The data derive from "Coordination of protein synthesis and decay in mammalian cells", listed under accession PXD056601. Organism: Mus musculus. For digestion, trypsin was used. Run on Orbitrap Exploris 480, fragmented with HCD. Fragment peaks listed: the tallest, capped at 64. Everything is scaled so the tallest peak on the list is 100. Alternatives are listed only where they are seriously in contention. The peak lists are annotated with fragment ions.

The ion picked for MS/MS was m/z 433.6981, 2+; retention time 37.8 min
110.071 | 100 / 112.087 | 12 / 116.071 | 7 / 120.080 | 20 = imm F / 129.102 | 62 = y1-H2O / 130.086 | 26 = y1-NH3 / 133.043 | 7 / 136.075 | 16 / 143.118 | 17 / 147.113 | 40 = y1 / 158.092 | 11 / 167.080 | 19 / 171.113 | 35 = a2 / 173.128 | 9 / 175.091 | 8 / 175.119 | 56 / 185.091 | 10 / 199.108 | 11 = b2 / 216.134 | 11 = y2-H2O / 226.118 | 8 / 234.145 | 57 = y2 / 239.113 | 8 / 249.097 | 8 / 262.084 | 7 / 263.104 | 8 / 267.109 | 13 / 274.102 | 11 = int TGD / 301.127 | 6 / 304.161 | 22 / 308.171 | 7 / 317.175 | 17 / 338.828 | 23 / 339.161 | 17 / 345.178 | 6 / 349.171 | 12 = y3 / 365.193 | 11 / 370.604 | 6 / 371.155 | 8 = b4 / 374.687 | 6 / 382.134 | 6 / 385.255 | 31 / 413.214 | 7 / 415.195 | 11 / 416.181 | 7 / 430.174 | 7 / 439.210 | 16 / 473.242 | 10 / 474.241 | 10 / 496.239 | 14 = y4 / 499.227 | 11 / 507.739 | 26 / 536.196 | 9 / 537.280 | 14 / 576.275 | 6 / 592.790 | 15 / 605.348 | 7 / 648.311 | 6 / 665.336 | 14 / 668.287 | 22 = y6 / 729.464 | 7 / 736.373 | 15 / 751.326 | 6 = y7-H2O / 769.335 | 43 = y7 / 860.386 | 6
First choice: PTGDFDSK (0.99)
PTMs: none
Formula: C37H55N9O15
Precursor mass error: -0.1 ppm
Share of listed intensity explained: 36%
Backbone bonds with an ion: 6 of 7
Protein match: Eukaryotic translation initiation factor 3 subunit G (Eif3g, Q9Z1D1)
Location: 2-9
Protein's organism: Mus musculus
Order not fixed by the main ion series: G3-D4